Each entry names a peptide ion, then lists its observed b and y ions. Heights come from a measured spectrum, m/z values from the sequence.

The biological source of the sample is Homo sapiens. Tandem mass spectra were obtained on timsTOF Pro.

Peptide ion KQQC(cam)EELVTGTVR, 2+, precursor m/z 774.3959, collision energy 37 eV
257.16[100] <b2>,533.30[44] <y5>
632.37[37] <y6>,674.29[35] <b5>
432.26[34] <y4>,1003.54[32] <y9>
385.22[29] <b3>,745.46[26] <y7>
1163.57[23] <y10>,916.42[20] <b7>
274.19[16] <y2>,874.50[14] <y8>
375.24[10] <y3>,1015.49[7] <b8>
1291.63[7] <y11>

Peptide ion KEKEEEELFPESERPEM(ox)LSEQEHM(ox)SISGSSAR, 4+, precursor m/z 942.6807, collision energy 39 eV
564.27[100] <y6>,1015.49[75] <b8>
477.24[70] <y5>,386.24[62] <b3>
653.30[62] <y12(2+)>,524.75[60] <y10(2+)>
1232.07[60] <b20(2+)>,764.39[57] <y8>
1162.56[56] <b9>,1124.03[52] <b18(2+)>
1502.66[51] <b24(2+)>,258.14[48] <b2>
677.36[47] <y7>,902.41[45] <b7>
911.43[42] <y9>,891.39[40] <y16(2+)>
1388.66[35] <b11>,955.91[34] <y17(2+)>
773.37[28] <b6>

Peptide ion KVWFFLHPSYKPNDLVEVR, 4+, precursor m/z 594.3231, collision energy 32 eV
708.88[100] <y12(2+)>,502.30[90] <y4>
403.23[81] <y3>,941.51[61] <y8>
471.26[56] <y8(2+)>,907.48[55] <y15(2+)>
535.30[47] <y9(2+)>,1074.06[47] <y17(2+)>
730.41[43] <y6>,479.77[38] <b7(2+)>
958.53[36] <b7>,615.38[36] <y5>
777.41[32] <y13(2+)>,1232.66[30] <y10>
274.19[30] <y2>,821.47[28] <b6>
986.53[27] <b16(2+)>,1319.70[26] <y11>
660.35[25] <y11(2+)>,844.45[24] <y7>
981.02[23] <y16(2+)>,1069.60[22] <y9>
561.32[14] <b4>,708.39[12] <b5>
880.45[12] <b14(2+)>,414.25[6] <b3>
528.29[6] <b8(2+)>

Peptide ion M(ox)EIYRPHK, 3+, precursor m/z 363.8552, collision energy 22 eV
284.17[100] <y2>,700.39[97] <y5>
269.17[81] <y4(2+)>,350.70[60] <y5(2+)>
407.24[55] <y6(2+)>,806.39[44] <b6>
381.22[38] <y3>,537.33[34] <y4>
813.47[20] <y6>

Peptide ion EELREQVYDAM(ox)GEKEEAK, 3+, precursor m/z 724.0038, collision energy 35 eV
347.19[100] <y3>,581.77[89] <b9(2+)>
790.39[87] <y7>,562.25[84] <y10(2+)>
442.73[83] <b7(2+)>,393.19[82] <b6(2+)>
504.74[79] <y9(2+)>,218.15[78] <y2>
617.29[76] <b10(2+)>,884.45[74] <b7>
367.19[68] <y6(2+)>,937.43[63] <y8>
912.41[59] <b15(2+)>,476.24[57] <y4>
657.32[55] <b5>,956.46[51] <y16(2+)>
1047.51[50] <b8>,976.93[50] <b16(2+)>
1162.54[25] <b9>,469.22[23] <y8(2+)>
604.33[23] <y5>,785.38[21] <b6>
259.09[20] <b2>,528.28[20] <b4>
1008.47[10] <y9>,1123.49[10] <y10>

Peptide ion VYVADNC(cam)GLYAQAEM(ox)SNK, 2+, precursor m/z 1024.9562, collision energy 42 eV
823.36[100] <y7>,263.14[82] <b2>
362.21[73] <b3>,822.35[62] <b7>
662.31[61] <b6>,894.40[61] <y8>
695.30[60] <y6>,348.19[55] <y3>
624.27[52] <y5>,1425.65[49] <b13>
1227.57[47] <y11>,879.37[41] <b8>
1057.46[38] <y9>,992.45[35] <b9>
1387.60[34] <y12>,495.22[27] <y4>
548.27[16] <b5>,1616.67[12] <y14>
1701.72[12] <b15>,1155.51[10] <b10>

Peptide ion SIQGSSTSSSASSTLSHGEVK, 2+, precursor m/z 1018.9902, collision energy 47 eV
569.30[100] <y5>,432.25[82] <y4>
656.34[73] <y6>,661.32[72] <b7>
1044.53[69] <y10>,835.38[62] <b9>
386.20[57] <b4>,957.50[46] <y9>
375.22[45] <y3>,870.47[43] <y8>
1289.63[43] <y13>,1376.67[42] <y14>
1080.48[41] <b12>,748.35[35] <b8>
560.27[34] <b6>,473.24[32] <b5>
329.18[26] <b3>,993.45[22] <b11>
1167.51[22] <b13>,1202.60[14] <y12>
769.42[11] <y7>,1115.57[11] <y11>
1477.71[11] <y15>,1268.56[10] <b14>

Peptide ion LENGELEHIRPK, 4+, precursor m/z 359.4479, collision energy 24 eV
539.80[100] <y9(2+)>,243.13[96] <b2>
650.41[88] <y5>,400.27[68] <y3>
325.71[64] <y5(2+)>,513.35[59] <y4>
244.17[56] <y2>,446.77[45] <y7(2+)>
892.54[44] <y7>,779.45[23] <y6>
390.23[21] <y6(2+)>

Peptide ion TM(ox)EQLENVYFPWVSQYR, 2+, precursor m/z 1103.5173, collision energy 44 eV
553.27[100] <y4>,935.47[84] <y7>
619.28[68] <b5>,378.13[58] <b3>
838.42[49] <y6>,249.09[48] <b2>
338.18[43] <y2>,1082.54[32] <y8>
1271.56[29] <b10>,652.34[25] <y5>
961.43[25] <b8>,1124.49[22] <b9>
1245.61[19] <y9>

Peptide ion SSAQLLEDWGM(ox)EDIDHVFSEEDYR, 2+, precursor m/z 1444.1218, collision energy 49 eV
844.40[100] <b8>,600.34[89] <b6>
338.18[88] <y2>,1044.46[86] <y8>
582.25[78] <y4>,945.39[47] <y7>
1181.52[35] <y9>,798.33[33] <y6>
1087.51[33] <b10>,453.21[18] <y3>
1409.63[14] <y11>

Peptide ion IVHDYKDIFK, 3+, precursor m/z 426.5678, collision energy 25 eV
533.27[100] <y8(2+)>,465.25[49] <b4>
650.39[46] <y5>,522.29[39] <y4>
294.18[38] <y2>,436.22[33] <b7(2+)>
628.31[29] <b5>,582.81[28] <y9(2+)>
407.23[25] <y6(2+)>,350.22[21] <b3>
407.27[17] <y3>,813.45[16] <y6>
928.48[15] <y7>,871.43[14] <b7>
984.51[11] <b8>

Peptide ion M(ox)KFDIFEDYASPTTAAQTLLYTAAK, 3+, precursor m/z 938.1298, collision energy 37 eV
390.24[100] <y7(2+)>,725.40[84] <y14(2+)>
779.47[67] <y7>,638.78[56] <b10(2+)>
666.38[56] <y6>,521.73[54] <b8(2+)>
1017.46[54] <b18(2+)>,1150.65[54] <y11>
218.15[53] <y2>,651.32[52] <b5>
1074.00[47] <b19(2+)>,504.79[44] <y9(2+)>
768.92[44] <y15(2+)>,798.39[43] <b6>
553.30[42] <y5>,1269.13[37] <y23(2+)>
1449.79[35] <y14>,464.22[34] <b7(2+)>
603.26[34] <b9(2+)>,1251.69[34] <y12>
682.30[33] <b11(2+)>,880.51[33] <y8>
1008.57[31] <y9>,1130.55[30] <b20(2+)>
1363.59[30] <b11>,390.23[30] <y4>
1276.56[28] <b10>,423.21[27] <b3>
902.91[26] <b16(2+)>,276.14[24] <b2>
540.31[24] <y10(2+)>,867.39[23] <b15(2+)>
1042.45[23] <b8>,1081.54[23] <y20(2+)>
626.35[22] <y12(2+)>,804.44[22] <y16(2+)>
966.94[17] <b17(2+)>,1352.74[17] <y13>
1079.61[16] <y10>,831.87[13] <b14(2+)>
538.23[12] <b4>,927.43[12] <b7>
1205.52[8] <b9>,885.97[6] <y17(2+)>

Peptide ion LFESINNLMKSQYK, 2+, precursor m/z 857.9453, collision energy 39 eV
390.20[100] <b3>,590.32[90] <b5>
784.40[81] <y6>,1601.80[73] <y13>
1238.66[54] <y10>,477.23[40] <b4>
261.16[39] <b2>,1454.73[36] <y12>
1125.57[11] <y9>

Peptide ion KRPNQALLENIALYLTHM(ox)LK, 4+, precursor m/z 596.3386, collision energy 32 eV
645.34[100] <y5>,674.89[81] <b12(2+)>
695.39[76] <b6>,758.42[67] <y6>
496.30[63] <b4>,525.81[62] <b9(2+)>
921.56[62] <b8>,407.23[56] <y3>
582.83[56] <b10(2+)>,544.29[52] <y4>
624.36[50] <b5>,921.49[50] <y7>
844.48[40] <y14(2+)>,808.48[11] <b7>
1034.57[10] <y8>,1164.65[10] <b10>